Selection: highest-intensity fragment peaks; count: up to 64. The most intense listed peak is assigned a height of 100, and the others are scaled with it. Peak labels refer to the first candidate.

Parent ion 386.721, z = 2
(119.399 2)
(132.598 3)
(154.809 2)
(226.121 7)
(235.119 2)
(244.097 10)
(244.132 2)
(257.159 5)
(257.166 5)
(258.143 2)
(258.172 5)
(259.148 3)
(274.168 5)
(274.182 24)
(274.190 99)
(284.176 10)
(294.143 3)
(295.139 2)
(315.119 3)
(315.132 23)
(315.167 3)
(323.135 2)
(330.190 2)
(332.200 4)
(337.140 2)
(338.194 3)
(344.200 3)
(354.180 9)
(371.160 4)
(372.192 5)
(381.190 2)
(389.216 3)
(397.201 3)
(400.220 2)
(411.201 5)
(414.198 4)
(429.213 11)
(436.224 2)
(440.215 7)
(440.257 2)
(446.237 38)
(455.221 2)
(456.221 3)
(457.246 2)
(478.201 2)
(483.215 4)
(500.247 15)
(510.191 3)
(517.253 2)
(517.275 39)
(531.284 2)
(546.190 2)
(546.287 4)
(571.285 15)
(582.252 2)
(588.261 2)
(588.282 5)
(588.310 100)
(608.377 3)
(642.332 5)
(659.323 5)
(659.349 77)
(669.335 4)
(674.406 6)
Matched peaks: 274.190 -> y2 +VR, 389.216 -> y3 +D, 446.237 -> y4 +G, 517.275 -> y5 +A, 588.310 -> y6 +A, 659.349 -> y7 +A, 257.159 -> y2-NH3, 372.192 -> y3-NH3, 429.213 -> y4-NH3, 500.247 -> y5-NH3, 571.285 -> y6-NH3, 315.132 -> int. AAGD
Sequence: LAAAGDVR
Confidence in the match: secure, 99%
Other candidates: none
Calculated mass: 771.4239 Da | Matched intensity: 67% | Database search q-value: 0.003 | Specificity: one end was not made by the enzyme | Residues the ladder does not order: V7-R8

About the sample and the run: The digestion used trypsin. Mass spectrometer used: timsTOF Pro.